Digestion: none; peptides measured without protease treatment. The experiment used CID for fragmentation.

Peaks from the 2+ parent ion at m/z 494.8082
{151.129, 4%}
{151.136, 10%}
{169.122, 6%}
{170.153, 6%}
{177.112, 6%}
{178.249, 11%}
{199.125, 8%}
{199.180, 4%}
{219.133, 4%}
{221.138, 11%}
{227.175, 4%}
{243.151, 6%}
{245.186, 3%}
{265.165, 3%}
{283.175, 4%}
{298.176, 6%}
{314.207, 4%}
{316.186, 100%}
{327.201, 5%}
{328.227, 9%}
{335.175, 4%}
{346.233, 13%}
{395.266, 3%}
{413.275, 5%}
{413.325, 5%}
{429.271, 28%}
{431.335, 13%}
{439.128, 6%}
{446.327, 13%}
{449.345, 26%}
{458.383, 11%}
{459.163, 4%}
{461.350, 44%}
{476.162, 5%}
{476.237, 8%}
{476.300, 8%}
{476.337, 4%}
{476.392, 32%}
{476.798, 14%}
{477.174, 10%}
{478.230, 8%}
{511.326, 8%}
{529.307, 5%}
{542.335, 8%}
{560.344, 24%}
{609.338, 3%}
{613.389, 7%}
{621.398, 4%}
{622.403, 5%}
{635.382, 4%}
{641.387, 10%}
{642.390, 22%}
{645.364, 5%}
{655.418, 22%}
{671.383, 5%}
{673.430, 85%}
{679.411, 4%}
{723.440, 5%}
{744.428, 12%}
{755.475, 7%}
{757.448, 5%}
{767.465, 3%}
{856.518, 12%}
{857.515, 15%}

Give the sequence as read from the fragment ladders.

Taking the precursor at m/z 494.8082 with its charge of 2+, we get a neutral mass of 987.602 Da.

y series, read from the C-terminus, beginning at water plus a proton (19.018):
y2 219.133: +200.115 = a gap that may be L/I + S, or T + V (this step gives no order)
y3 316.186: +97.053 = P
y4 429.271: +113.085 = L/I
From: last y ion; to: whole peptide (MH+); difference: 559.34 = a gap that this step does not resolve

b ions: N-terminus first, starting mass one proton (1.007):
b2 227.175: +226.168 = maybe L/I + L/I
b3 314.207: +87.032 = S
b4 413.275: +99.068 = V
b5 560.344: +147.069 = F
b6 673.430: +113.086 = L/I
b8 857.515: +184.085 = a gap that may be P + S (this step gives no order)
Beyond the last b ion, up to the whole peptide (MH+, less water): 113.08 = L/I

Between the cleavages of b 857.515 and y 219.133, by the precursor mass: 87.03 = S

That gives {226.168}SVFLPSL; these steps do not settle the rest. Leu and Ile weigh the same, so both are written L.

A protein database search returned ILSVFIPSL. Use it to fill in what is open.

226.168 Da is IL, whose residues add up to 226.168.
The whole peptide comes to 987.600 Da, against 987.602 measured.

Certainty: near certain, 99%
Fragment matches: 199.180 a2, 219.133 y2, 227.175 b2, 298.176 y3-18, 314.207 b3, 316.186 y3, 395.266 b4-18, 413.275 b4, 429.271 y4, 542.335 b5-18, 560.344 b5, 655.418 b6-18, 673.430 b6, 744.428 y7-18, 857.515 b8